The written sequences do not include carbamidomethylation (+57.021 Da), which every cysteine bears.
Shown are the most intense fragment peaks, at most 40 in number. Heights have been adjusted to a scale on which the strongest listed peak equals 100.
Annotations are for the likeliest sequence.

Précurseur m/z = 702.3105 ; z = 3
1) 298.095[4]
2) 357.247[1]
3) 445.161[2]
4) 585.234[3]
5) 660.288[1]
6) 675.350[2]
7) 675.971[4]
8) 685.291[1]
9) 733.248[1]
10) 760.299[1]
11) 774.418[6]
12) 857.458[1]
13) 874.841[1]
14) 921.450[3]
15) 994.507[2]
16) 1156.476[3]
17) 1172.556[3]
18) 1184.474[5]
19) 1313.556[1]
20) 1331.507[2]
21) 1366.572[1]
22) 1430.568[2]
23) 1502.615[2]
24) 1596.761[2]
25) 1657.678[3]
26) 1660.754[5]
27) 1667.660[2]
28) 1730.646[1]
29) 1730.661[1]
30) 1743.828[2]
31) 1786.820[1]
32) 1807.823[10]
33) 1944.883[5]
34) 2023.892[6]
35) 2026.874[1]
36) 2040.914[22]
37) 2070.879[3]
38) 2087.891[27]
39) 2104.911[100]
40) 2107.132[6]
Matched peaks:
p: 2104.911
y15: 1807.823
y7: 774.418
b9: 1184.474
y16: 1944.883
y14: 1660.754
b2: 298.095
y8: 921.450
y10: 1172.556
a9: 1156.476
y15-CH4SO: 1743.828
b10: 1331.507
b3: 445.161
y6: 675.350
b11: 1430.568
y14-CH4SO: 1596.761
y9-CH4SO: 994.507
b14(2+): 874.841
b5: 733.248
b11-CH4SO: 1366.572
y3: 357.247
b14-H2O: 1730.661
Candidate sequences:
1. CHFCQSINHM(ox)VASCPLK (confident, 99%)
Precursor mass error: -0.7 ppm; Matched intensity: 66%; Bonds covered: 9 of 16; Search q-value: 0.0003; Species: Mus musculus

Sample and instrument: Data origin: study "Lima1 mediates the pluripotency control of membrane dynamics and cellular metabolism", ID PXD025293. The biological material was derived from Mus musculus. Proximity-biotinylated lysates (1 mg) digested with LysC/trypsin; biotinylated peptides enriched with anti-biotin antibody beads; C18 Stage tips; nanoElute C18 90 min gradient; timsTOF Pro positive mode PASEF. Proteins were digested with trypsin. The mass spectrometer was timsTOF Pro. Peaks come from MaxQuant's processed lists, in which most multiply charged fragments are given as 1+.